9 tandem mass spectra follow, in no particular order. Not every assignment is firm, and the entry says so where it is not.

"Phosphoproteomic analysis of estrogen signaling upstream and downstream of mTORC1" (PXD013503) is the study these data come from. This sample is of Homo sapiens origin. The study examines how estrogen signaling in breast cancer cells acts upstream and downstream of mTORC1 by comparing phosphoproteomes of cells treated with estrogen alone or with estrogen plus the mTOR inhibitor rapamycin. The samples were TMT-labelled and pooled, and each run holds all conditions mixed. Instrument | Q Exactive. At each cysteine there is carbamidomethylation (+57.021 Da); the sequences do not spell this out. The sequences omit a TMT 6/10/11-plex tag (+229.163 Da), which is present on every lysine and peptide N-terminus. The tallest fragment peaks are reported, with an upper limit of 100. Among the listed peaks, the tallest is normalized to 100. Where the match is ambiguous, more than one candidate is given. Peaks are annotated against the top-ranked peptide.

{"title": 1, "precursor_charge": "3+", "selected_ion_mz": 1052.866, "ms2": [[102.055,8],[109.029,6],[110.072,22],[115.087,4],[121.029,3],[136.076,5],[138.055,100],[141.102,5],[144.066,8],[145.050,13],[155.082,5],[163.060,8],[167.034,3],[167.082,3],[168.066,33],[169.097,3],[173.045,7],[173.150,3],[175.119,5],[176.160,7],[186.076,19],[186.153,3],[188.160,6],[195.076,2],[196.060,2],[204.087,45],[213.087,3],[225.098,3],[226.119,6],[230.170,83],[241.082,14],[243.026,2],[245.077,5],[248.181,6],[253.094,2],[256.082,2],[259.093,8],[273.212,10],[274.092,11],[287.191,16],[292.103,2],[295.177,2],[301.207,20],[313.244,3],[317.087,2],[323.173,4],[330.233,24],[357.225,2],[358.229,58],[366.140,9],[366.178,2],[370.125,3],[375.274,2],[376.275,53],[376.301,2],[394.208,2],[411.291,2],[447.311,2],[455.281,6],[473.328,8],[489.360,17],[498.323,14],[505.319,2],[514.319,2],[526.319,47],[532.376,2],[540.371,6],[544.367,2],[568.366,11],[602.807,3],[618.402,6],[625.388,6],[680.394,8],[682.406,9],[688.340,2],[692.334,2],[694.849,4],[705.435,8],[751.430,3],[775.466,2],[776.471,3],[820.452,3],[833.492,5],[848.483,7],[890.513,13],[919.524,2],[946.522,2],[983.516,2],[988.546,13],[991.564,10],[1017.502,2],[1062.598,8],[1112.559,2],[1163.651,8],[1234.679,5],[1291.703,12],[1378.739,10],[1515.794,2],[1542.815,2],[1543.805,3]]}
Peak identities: -
Candidate peptides: unidentified
Observed mass: 3155.576 Da

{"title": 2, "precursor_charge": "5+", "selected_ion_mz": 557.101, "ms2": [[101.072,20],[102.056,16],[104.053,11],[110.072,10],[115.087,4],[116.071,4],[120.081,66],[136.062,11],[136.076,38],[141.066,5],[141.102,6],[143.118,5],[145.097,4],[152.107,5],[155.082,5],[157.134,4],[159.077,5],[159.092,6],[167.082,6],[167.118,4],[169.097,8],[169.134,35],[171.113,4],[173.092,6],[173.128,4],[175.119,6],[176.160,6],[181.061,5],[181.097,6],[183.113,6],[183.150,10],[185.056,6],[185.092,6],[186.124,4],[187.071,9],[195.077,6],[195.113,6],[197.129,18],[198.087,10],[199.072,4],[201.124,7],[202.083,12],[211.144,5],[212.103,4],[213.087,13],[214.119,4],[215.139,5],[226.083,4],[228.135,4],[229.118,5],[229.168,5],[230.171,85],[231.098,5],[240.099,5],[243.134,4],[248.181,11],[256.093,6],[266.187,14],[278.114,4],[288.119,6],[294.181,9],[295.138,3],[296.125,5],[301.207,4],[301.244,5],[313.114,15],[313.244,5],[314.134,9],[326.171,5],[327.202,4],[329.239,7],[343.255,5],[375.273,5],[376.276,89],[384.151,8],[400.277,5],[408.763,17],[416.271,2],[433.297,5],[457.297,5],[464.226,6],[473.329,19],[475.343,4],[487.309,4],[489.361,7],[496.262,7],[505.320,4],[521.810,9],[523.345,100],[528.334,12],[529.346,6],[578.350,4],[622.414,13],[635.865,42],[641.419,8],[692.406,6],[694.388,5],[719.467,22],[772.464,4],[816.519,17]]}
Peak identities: 376.276 y1 +K, 523.345 y2 +F, 622.414 y3 +V, 719.467 y4 +P, 816.519 y5 +P, 408.763 y5++, 329.239 b1 +V, 416.271 b2 +S, 521.810 b7++, 578.350 b8++ +L, 635.865 b9++ +D, 692.406 b10++ +L, 301.244 a1, 288.119 TAD internal, 294.181 PPV internal, 101.072 Imm-Q, 102.056 Imm-E, 120.081 Imm-F, 230.171 intact tag
Candidate peptides:
1) VSLERLDLDLTADS[Phospho]QPPVFK (prob. 60%)
2) VSLERLDLDLT[Phospho]ADSQPPVFK (prob. 35%)
The doubt is over which residue is modified.
From protein: Transcription intermediary factor 1-beta (TRIM28, Q13263)
Protein positions: 488-507
Observed mass: 2780.469 Da

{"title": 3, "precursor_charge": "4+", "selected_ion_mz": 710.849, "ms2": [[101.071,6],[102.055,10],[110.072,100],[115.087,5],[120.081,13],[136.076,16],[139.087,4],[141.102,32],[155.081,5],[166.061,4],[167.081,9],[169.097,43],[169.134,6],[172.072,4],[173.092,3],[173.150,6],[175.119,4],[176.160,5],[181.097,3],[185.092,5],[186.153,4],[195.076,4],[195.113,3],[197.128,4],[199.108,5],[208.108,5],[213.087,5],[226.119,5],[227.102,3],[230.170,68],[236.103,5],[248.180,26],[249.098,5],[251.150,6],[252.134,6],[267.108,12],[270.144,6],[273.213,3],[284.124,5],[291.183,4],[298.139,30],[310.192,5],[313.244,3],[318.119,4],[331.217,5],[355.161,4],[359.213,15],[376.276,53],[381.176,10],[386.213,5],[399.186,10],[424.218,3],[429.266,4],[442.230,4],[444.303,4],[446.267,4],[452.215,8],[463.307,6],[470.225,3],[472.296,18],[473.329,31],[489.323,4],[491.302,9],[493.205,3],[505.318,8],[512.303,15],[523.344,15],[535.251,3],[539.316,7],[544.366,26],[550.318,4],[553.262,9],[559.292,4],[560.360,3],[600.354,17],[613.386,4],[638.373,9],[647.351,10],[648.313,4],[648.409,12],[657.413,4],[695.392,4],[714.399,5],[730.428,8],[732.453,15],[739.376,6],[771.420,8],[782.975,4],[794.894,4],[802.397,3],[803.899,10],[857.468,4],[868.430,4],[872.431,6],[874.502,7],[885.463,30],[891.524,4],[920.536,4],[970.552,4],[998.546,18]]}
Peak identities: -
Candidate peptides: unidentified
Observed mass: 2839.367 Da

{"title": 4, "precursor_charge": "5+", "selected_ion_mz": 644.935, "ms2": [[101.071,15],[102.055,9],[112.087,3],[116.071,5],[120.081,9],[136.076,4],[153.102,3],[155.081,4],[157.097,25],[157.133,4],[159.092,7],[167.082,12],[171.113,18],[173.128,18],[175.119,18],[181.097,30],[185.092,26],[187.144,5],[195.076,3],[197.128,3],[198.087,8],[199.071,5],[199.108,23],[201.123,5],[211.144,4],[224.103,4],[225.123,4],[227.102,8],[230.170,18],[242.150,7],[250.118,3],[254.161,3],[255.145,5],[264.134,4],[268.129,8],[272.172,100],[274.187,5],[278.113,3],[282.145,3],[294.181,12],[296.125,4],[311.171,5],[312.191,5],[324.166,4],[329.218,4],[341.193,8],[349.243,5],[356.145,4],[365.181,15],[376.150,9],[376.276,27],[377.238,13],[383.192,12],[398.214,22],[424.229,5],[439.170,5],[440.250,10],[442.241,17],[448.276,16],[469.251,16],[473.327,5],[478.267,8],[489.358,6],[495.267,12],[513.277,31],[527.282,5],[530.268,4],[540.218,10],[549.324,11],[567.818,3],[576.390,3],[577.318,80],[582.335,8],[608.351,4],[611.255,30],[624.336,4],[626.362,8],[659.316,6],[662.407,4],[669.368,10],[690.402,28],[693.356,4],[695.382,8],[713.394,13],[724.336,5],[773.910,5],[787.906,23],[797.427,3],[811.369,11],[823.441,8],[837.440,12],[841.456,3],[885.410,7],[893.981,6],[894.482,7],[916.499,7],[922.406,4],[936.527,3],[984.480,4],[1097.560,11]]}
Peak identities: 175.119 y1 +R, 272.172 y2 +P, 439.170 y3 +S[Phospho], 540.218 y4 +T, 611.255 y5 +A, 724.336 y6 +L, 811.369 y7 +S, 377.238 b1 +F, 448.276 b2 +A, 577.318 b3 +E, 690.402 b4 +L, 916.499 b6 +PE, 787.906 b11++, 837.440 b12++ +V, 893.981 b13++ +L, 254.161 y2-H2O, 255.145 y2-NH3, 341.193 y3-H3PO4, 442.241 y4-H3PO4, 513.277 y5-H3PO4, 626.362 y6-H3PO4, 713.394 y7-H3PO4, 841.456 y8-H3PO4, 922.406 y8-NH3, 349.243 a1, 549.324 a3, 662.407 a4, 157.097 PS-CO internal, 167.082 PS-H2O internal, 171.113 PT-CO internal, 173.128 SL-CO internal, 181.097 PT-H2O internal, 185.092 PS internal, 199.108 PT internal, 201.123 SL internal, 211.144 LP internal, 227.102 PE internal, 242.150 LQ internal, 264.134 PSP-H2O internal, 282.145 PSP internal, 294.181 PTL-H2O internal, 312.191 PTL internal, 356.145 PEE internal, 383.192 PSPT internal, 440.250 PTLQ internal, 527.282 PTLQS internal, 530.268 PEFR internal, 624.336 PSPTLQ internal, 101.071 Imm-Q, 102.055 Imm-E, 112.087 Imm-R-NH3, 120.081 Imm-F, 230.170 intact tag, 894.482 b13++ M+1
Candidate peptides:
1) FAELPEFRPEEVLPSPTLQSLATS[Phospho]PR (prob. 99%)
Modified residues: phosphorylation on S24
Molecular formula: C140[13C]4H228N34[15N]O46P
From protein: Protein capicua homolog (CIC, Q96RK0)
Protein positions: 2268-2293
Observed mass: 3219.639 Da

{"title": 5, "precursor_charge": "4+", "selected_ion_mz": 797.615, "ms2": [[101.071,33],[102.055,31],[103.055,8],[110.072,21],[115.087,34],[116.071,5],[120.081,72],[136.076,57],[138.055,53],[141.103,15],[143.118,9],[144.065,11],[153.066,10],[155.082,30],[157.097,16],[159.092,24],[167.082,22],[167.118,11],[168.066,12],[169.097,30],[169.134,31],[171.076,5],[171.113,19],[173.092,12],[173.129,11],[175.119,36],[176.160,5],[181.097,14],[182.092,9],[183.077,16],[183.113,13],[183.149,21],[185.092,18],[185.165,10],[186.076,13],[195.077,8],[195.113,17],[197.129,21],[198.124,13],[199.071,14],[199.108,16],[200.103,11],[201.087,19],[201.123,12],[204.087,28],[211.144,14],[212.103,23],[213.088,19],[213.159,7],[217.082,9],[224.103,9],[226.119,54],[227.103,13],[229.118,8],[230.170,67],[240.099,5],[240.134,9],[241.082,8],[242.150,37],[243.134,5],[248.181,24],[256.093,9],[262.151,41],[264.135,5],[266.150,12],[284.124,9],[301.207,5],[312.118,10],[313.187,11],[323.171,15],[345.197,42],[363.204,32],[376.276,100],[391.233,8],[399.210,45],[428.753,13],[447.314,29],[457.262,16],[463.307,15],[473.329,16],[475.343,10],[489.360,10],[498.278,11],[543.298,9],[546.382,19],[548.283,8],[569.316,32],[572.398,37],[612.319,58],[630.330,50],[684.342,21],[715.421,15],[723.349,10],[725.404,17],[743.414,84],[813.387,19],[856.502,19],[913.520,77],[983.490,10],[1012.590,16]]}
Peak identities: -
Candidate peptides: unassigned
Observed mass: 3186.431 Da

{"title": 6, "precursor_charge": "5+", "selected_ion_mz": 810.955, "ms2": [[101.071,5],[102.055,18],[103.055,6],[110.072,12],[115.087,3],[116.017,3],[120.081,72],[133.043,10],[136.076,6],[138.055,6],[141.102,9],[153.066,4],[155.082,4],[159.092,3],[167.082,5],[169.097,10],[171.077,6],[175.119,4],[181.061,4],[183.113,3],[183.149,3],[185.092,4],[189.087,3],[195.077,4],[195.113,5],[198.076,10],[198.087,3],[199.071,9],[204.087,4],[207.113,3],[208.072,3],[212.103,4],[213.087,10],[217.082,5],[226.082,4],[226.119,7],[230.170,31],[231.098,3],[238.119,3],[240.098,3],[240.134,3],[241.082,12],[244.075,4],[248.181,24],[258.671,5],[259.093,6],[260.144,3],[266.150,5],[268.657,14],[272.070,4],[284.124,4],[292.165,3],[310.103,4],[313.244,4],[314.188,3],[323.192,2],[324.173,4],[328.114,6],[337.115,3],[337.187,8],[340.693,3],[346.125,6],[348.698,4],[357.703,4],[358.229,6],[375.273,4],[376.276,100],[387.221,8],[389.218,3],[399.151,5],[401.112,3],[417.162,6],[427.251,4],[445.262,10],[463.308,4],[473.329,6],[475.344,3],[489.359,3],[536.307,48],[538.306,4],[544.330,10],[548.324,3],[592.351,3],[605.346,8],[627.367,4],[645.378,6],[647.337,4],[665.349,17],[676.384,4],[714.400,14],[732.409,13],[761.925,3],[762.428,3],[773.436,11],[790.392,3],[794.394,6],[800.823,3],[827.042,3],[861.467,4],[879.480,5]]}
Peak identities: -
Candidate peptides: no peptide assigned
Observed mass: 4049.739 Da

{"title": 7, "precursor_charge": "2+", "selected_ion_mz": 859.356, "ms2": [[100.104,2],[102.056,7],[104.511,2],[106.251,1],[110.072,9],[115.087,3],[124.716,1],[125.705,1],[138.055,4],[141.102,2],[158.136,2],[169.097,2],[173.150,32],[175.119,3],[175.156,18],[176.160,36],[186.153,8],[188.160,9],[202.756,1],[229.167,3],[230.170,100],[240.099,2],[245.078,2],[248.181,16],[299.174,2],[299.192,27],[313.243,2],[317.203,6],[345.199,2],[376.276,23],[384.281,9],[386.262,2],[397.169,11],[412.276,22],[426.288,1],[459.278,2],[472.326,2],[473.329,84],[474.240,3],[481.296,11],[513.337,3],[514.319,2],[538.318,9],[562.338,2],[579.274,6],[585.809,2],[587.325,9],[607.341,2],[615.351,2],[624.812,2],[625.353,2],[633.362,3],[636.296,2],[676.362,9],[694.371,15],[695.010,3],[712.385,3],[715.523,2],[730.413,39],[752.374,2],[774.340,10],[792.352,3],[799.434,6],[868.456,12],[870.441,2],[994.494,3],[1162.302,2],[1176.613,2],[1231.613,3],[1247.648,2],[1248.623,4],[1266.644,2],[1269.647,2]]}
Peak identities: 376.276 y1 +K, 473.329 y2 +P, 633.362 y3 +C, 730.413 y4 +P, 397.169 b1 +S[Phospho], 615.351 y3-H2O, 799.434 y5-H3PO4, 412.276 b2-H3PO4, 579.274 b3-H3PO4, 636.296 b4-H3PO4, 230.170 intact tag
Candidate peptides:
1) S[Phospho]LS[Phospho]GSS[Phospho]PCPK (prob. 90%)
2) S[Phospho]LSGS[Phospho]S[Phospho]PCPK (prob. 5%)
The doubt is over which residue is modified.
Modified residues: phosphorylation on S1, phosphorylation on S3 and phosphorylation on S6
Molecular formula: C57[13C]8H113N14[15N]2O29P3S
From protein: Serine/arginine repetitive matrix protein 2 (SRRM2, Q9UQ35)
Protein positions: 778-787
Observed mass: 1716.697 Da

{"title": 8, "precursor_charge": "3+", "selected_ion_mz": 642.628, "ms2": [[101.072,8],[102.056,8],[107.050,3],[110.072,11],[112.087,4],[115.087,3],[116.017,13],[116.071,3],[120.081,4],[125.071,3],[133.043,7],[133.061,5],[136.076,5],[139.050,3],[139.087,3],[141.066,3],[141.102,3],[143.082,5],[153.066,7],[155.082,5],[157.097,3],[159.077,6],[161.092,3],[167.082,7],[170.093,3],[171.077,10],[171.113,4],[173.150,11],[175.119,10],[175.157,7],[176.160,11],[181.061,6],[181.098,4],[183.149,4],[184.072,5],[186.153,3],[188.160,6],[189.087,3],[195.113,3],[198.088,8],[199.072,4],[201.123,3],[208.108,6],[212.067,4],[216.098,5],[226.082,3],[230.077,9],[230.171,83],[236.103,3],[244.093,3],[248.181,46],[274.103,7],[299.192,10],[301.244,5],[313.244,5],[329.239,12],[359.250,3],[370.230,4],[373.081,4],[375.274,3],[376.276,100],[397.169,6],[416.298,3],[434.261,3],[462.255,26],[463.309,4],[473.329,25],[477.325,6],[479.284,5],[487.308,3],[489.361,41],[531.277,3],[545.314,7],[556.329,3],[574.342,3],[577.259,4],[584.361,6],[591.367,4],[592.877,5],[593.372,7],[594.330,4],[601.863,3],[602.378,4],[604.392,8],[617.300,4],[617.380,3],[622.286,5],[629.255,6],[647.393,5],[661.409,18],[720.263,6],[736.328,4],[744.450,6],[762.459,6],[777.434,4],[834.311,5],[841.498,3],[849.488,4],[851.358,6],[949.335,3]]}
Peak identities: 376.276 y1 +K, 489.361 y2 +I, 604.392 y3 +D, 661.409 y4 +G, 762.459 y5 +T, 849.488 y6 +S, 397.169 b1 +S[Phospho], 720.263 b3 +YC, 834.311 b4 +N, 949.335 b5 +D, 359.250 y1-NH3, 744.450 y5-H2O, 462.255 b2-H3PO4, 622.286 b3-H3PO4, 736.328 b4-H3PO4, 851.358 b5-H3PO4, 274.103 TGD internal, 101.072 Imm-Q, 133.043 Imm-C(cam), 136.076 Imm-Y, 230.171 intact tag
Candidate peptides:
1) S[Phospho]YCNDQSTGDIK (prob. 99%)
Modified residues: phosphorylation on S1
Molecular formula: C71[13C]8H127N18[15N]2O31PS
From protein: Hypoxanthine-guanine phosphoribosyltransferase (HPRT1, P00492)
Protein positions: 104-115
Observed mass: 1924.862 Da

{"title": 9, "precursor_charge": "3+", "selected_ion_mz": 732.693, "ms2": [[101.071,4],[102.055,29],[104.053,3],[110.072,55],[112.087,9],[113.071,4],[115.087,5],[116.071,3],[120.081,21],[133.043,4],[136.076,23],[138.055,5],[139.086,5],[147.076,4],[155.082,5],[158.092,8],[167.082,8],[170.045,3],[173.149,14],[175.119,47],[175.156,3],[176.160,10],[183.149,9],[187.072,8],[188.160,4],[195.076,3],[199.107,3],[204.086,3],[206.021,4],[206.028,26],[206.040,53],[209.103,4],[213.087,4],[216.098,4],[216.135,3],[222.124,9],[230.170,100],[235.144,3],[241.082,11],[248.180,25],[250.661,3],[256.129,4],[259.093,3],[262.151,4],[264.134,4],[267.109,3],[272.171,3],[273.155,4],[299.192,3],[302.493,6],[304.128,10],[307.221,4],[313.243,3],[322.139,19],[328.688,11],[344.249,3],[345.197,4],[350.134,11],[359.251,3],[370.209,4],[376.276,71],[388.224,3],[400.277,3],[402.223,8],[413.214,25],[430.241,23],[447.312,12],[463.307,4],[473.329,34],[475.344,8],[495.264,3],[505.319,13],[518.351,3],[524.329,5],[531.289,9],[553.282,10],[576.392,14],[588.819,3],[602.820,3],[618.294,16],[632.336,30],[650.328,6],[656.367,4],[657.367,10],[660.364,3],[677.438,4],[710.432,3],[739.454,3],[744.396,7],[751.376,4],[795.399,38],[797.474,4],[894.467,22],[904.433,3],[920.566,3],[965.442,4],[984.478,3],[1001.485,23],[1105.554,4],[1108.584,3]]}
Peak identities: 175.119 y1 +R, 430.241 y4 +PGT, 531.289 y5 +T, 632.336 y6 +T, 795.399 y7 +Y, 894.467 y8 +V, 618.294 y16+++, 250.661 b2++ +NR, 158.092 y1-NH3, 413.214 y4-NH3, 656.367 b4-H3PO4, 328.688 b4-H3PO4++, 402.223 b5-H3PO4++, 1105.554 b8-H3PO4, 553.282 b8-H3PO4++, 602.820 b9-H3PO4++, 256.129 TPG internal, 112.087 Imm-R-NH3, 120.081 Imm-F, 136.076 Imm-Y, 230.170 intact tag
Candidate peptides:
1) NRSS[Phospho]FSTNVVYTTPGTR (prob. 60%)
2) NRS[Phospho]SFSTNVVYTTPGTR (prob. 35%)
The doubt is over which residue is modified.
From protein: Adenylate cyclase type 1 (ADCY1, Q08828)
Protein positions: 548-564
Observed mass: 2195.057 Da